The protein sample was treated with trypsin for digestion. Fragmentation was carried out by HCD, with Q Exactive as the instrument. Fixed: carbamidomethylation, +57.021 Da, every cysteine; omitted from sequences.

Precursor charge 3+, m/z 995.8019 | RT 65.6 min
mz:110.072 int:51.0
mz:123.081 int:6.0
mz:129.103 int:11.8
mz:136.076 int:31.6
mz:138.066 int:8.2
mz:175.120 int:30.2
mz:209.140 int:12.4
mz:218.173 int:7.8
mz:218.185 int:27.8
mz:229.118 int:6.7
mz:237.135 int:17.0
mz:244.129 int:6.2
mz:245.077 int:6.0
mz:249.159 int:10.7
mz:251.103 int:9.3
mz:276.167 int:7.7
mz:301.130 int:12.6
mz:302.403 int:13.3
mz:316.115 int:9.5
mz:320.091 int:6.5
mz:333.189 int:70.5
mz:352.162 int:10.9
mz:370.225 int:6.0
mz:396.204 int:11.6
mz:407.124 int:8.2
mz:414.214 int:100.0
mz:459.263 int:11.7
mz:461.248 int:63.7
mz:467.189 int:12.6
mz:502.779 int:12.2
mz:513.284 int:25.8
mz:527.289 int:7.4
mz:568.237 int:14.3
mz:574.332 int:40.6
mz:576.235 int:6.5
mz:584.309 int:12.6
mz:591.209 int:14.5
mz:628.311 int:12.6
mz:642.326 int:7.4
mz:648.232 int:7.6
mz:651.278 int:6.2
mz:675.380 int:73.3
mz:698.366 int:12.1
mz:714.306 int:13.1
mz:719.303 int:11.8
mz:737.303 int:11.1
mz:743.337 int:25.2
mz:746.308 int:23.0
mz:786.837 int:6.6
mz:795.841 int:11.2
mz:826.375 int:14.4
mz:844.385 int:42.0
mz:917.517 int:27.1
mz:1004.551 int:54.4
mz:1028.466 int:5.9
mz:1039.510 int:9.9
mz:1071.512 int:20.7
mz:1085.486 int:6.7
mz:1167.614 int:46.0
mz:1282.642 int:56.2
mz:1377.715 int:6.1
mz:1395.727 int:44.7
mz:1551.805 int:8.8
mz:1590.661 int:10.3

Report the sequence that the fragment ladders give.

The neutral mass calculated from the precursor m/z 995.8019 and charge 3+ is 2984.384 Da.

Beginning at water plus a proton (19.018), read the y ions from the C-terminus:
y1 175.120: +156.102 = R
y2 276.167: +101.047 = T
y3 333.189: +57.022 = G
y4 461.248: +128.059 = Q
y5 574.332: +113.084 = L/I
y6 675.380: +101.048 = T
y? 917.517: +242.137 = a gap that fits E + L/I, or K + N (order open)
y? 1004.551: +87.034 = S
y? 1167.614: +163.063 = Y
y? 1282.642: +115.028 = D
y? 1395.727: +113.085 = L/I
y? 1551.805: +156.078 = a gap that fits G + V (order open)
Delta mass, final y ion to intact peptide (MH+): 1433.59 = an open gap

From the N-terminus, the b series, with one proton (1.007) as its origin:
b? 414.214: +413.207 = an open gap
b? 513.284: +99.070 = V
b? 628.311: +115.027 = D
b? 743.337: +115.026 = D
b? 844.385: +101.048 = T
b? 1028.466: +184.081 = a gap that fits P + S (order open)
b? 1085.486: +57.020 = G

From b 1085.486, y 1551.805 and the neutral mass: 349.11 = an open gap

Sequence with mass gaps: <gap 413.207>VDDT<gap 184.081>G<gap 349.11><gap 156.078>LDYS<gap 242.137>TLQGTR. I and L are not distinguished.

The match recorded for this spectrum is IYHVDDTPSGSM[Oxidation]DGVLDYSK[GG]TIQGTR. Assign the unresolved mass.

413.207: IYH, 413.206 by calculation
184.081: PS, 184.085 by calculation
349.11: SM[Oxidation]D, 349.094 by calculation
156.078: GV, 156.090 by calculation
242.137: K[GG], 242.138 by calculation
Its calculated mass is 2984.382 Da, and the precursor gives 2984.384.

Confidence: 99%
Identified fragments: {"y1": 175.120, "y2": 276.167, "y3": 333.189, "y4": 461.248, "y5": 574.332, "y6": 675.380, "y7": 917.517, "y7 2+": 459.263, "y8": 1004.551, "y8 2+": 502.779, "y9": 1167.614, "y9 2+": 584.309, "y10": 1282.642, "y11": 1395.727, "y11 2+": 698.366, "y13": 1551.805, "y19 2+": 1071.512, "b3": 414.214, "b4": 513.284, "b5": 628.311, "b6": 743.337, "b7": 844.385, "b9": 1028.466, "b10": 1085.486, "b14 2+": 746.308, "b15 2+": 795.841, "y11-H2O": 1377.715, "y19-CH4SO 2+": 1039.510, "b3-H2O": 396.204, "b7-H2O": 826.375, "b12-H2O 2+": 651.278, "b14-H2O 2+": 737.303, "b15-H2O 2+": 786.837, "a2": 249.159, "HV-CO internal": 209.140, "LD internal": 229.118, "HV internal": 237.135, "YS internal": 251.103, "YH internal": 301.130, "M[Oxidation]DG internal": 320.091, "HVD internal": 352.162, "GSM[Oxidation]D internal": 407.124, "HVDD internal": 467.189, "PSGSM[Oxidation]D internal": 591.209, "imm H": 110.072, "imm Y": 136.076}